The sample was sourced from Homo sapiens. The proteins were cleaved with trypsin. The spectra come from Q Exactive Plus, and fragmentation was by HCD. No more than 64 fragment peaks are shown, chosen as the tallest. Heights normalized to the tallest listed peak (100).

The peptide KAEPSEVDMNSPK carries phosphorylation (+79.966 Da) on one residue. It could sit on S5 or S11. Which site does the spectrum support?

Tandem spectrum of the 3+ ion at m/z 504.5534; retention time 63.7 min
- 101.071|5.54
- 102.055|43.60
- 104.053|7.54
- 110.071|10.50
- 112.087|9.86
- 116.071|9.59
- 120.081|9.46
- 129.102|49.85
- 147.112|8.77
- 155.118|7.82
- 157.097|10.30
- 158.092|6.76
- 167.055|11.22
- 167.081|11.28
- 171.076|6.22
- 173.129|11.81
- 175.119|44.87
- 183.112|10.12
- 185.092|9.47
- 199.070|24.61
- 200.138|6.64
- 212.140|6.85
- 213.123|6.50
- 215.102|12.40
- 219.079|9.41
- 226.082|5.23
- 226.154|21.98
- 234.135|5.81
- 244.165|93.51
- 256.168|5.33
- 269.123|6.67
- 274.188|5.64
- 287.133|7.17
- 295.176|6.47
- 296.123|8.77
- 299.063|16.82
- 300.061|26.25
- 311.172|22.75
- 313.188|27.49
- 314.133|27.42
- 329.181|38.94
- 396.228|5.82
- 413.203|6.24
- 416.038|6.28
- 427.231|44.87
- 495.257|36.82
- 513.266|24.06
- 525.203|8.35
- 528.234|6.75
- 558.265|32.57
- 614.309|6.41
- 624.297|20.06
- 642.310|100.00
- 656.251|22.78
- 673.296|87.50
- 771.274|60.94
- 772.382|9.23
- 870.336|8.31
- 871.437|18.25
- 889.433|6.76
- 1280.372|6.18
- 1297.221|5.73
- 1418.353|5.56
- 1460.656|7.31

Result: site S11, KAEPSEVDMNS[Phospho]PK. On the basis of b5 at 513.266, b6 at 642.310 and y6 at 771.274, the site that fits is S11, not S5.

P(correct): 99%
Peak assignments: 102.055 is immonium E, 104.053 is immonium M, 129.102 is y1-H2O, 147.112 is y1, 157.097 is y3-H3PO4++, 167.081 is int. PS-H2O, 183.112 is b2-NH3, 185.092 is int. PS, 200.138 is b2, 215.102 is int. VD, 226.154 is y2-H2O, 244.165 is y2, 296.123 is int. EPS-H2O, 311.172 is b3-H2O, 313.188 is y3-H3PO4, 314.133 is int. EPS, 329.181 is b3, 413.203 is int. PSEV, 427.231 is y4-H3PO4, 495.257 is b5-H2O, 513.266 is b5, 525.203 is y4, 558.265 is y5-H3PO4, 614.309 is a6, 624.297 is b6-H2O, 642.310 is b6, 656.251 is y5, 673.296 is y6-H3PO4, 771.274 is y6, 870.336 is y7